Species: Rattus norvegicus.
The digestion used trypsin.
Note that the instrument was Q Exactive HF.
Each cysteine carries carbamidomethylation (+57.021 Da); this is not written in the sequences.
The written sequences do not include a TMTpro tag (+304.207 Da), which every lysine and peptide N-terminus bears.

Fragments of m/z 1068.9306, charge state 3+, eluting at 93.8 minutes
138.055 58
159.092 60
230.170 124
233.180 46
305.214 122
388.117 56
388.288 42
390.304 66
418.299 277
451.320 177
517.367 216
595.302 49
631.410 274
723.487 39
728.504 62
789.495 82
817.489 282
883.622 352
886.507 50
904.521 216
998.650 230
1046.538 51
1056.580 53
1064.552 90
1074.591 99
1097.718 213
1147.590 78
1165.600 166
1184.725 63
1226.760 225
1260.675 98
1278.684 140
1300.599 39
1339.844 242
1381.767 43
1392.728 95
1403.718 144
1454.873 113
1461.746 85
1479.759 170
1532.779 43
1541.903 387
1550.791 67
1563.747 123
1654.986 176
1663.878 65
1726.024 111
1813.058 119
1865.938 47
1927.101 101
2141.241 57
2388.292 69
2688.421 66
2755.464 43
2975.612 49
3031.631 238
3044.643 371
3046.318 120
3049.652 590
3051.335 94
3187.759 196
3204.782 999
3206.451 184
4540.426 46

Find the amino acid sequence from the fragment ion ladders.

Precursor record: m/z 1068.9306 | charge 3+ | neutral mass 3203.770 Da.

Stepping through the y ions from the C-terminus, beginning from water plus a proton (19.018):
y1 451.320: +432.302 = K(+304.21)
y2 883.622: +432.302 = K(+304.21)
y3 998.650: +115.028 = D
y4 1097.718: +99.068 = V
y5 1226.760: +129.042 = E
y6 1339.844: +113.084 = L/I
y7 1454.873: +115.029 = D
y8 1541.903: +87.030 = S
y9 1654.986: +113.083 = L/I
y10 1726.024: +71.038 = A
y11 1813.058: +87.034 = S
y12 1927.101: +114.043 = N
y14 2141.241: +214.140 = a mass that would fit L/I + T
y16 2388.292: +247.051 = a mass that would fit C(+57.02) + S
y18 2688.421: +300.129 = a mass that would fit H + Y, or N + W
From the last y ion to the whole peptide (MH+): 516.36 = a mass that would fit L/I + V, after taking off the terminal +304.21

With a proton (1.007) as the starting point, the b ladder from the N-terminus reads:
b1 418.299: +417.292 = L/I with the terminal +304.21
b2 517.367: +99.068 = V
b3 631.410: +114.043 = N
b4 817.489: +186.079 = W
b5 904.521: +87.032 = S
b6 1064.552: +160.031 = C(+57.02)
b7 1165.600: +101.048 = T
b8 1278.684: +113.084 = L/I
b9 1392.728: +114.044 = N
b10 1479.759: +87.031 = S
b11 1550.791: +71.032 = A
b12 1663.878: +113.087 = L/I
b14 1865.938: +202.060 = a mass that would fit A + M, or D + S

Matched peptide: LVNWSCTLNSAISDIEVDKK. Calculated mass: 3203.768 Da. These steps cannot tell L from I.

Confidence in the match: 0.99
Assigned peaks:
  159.092 imm. W
  305.214 whole tag
  390.304 a1
  418.299 b1
  451.320 y1
  517.367 b2
  631.410 b3
  789.495 a4
  817.489 b4
  883.622 y2
  886.507 b5-H2O
  904.521 b5
  998.650 y3
  1046.538 b6-H2O
  1064.552 b6
  1097.718 y4
  1147.590 b7-H2O
  1165.600 b7
  1226.760 y5
  1260.675 b8-H2O
  1278.684 b8
  1339.844 y6
  1392.728 b9
  1454.873 y7
  1461.746 b10-H2O
  1479.759 b10
  1532.779 b11-H2O
  1541.903 y8
  1550.791 b11
  1654.986 y9
  1663.878 b12
  1726.024 y10
  1813.058 y11
  1865.938 b14
  1927.101 y12
  2141.241 y14
  2388.292 y16
  2688.421 y18
  3204.782 precursor